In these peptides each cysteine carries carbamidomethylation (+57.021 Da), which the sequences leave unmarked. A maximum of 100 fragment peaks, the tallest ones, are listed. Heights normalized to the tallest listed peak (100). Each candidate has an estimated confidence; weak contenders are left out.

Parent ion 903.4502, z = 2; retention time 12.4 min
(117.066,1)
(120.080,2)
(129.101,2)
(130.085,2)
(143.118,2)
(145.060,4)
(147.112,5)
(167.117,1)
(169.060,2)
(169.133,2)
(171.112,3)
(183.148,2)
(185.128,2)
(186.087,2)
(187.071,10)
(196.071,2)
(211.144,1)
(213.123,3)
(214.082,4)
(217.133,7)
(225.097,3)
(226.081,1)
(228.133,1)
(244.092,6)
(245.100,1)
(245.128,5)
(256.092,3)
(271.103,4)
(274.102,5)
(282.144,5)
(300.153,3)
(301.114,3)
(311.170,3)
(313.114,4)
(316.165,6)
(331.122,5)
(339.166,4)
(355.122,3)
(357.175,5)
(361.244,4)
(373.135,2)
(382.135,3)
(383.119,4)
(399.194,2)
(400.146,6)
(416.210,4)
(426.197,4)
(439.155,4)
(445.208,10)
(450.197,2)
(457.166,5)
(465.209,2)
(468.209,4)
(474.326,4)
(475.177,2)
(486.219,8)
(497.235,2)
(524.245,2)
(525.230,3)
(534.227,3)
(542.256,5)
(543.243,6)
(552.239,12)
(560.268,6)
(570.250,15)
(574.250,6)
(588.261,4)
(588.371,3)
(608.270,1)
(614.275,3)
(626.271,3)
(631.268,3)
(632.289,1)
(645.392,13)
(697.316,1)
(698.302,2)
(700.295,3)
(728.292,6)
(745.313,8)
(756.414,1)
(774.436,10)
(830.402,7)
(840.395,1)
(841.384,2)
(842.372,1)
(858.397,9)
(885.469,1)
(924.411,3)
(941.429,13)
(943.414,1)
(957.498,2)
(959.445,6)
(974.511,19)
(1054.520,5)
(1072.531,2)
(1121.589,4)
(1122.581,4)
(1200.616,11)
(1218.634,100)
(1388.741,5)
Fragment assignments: 147.112 = y(1) +K, 361.244 = y(3) +TI, 474.326 = y(4) +L, 588.371 = y(5) +N, 645.392 = y(6) +G, 774.436 = y(7) +E, 974.511 = y(9) +AE, 1121.589 = y(10) +F, 1218.634 = y(11) +P, 1388.741 = y(13) +GL, 145.060 = b(2) +GS, 475.177 = b(6), 588.261 = b(7) +L, 129.101 = y(1)-18, 130.085 = y(1)-17, 885.469 = y(8)-18, 1200.616 = y(11)-18, 214.082 = b(3)-18, 271.103 = b(4)-18, 400.146 = b(5)-18, 457.166 = b(6)-18, 570.250 = b(7)-18, 117.066 = a(2), 560.268 = a(7), 143.118 = int(GL-28), 169.060 = int(GE-18), 171.112 = int(GL), 183.148 = int(LP-28), 187.071 = int(GE), 211.144 = int(LP), 217.133 = int(PF-28), 226.081 = int(GEG-18), 228.133 = int(NL), 244.092 = int(GEG), 245.128 = int(PF), 256.092 = int(SGE-18), 274.102 = int(SGE), 282.144 = int(EGL-18), 300.153 = int(EGL), 301.114 = int(EGN), 316.165 = int(PFA), 331.122 = int(SGEG), 357.175 = int(GEGL), 445.208 = int(PFAE), 574.250 = int(PFAEE), 631.268 = int(PFAEEG), 120.080 = F immonium
Peptide: GSSGEGLPFAEEGNLTIK
Match confidence: 99%
Other candidates: none in contention
Modifications: none
Molecular formula: C78H124N20O29
Error: +0.9 ppm
Bond coverage: 12 of 17
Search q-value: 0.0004
Stretches of unproven order: G1-S2, S3-E5, A10-E11, T16-I17

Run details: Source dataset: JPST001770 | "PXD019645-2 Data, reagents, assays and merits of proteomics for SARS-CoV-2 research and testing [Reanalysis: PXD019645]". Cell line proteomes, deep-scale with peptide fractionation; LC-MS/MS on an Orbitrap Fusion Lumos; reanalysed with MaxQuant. The proteins had been digested by trypsin. Spectrometer: Orbitrap Fusion Lumos.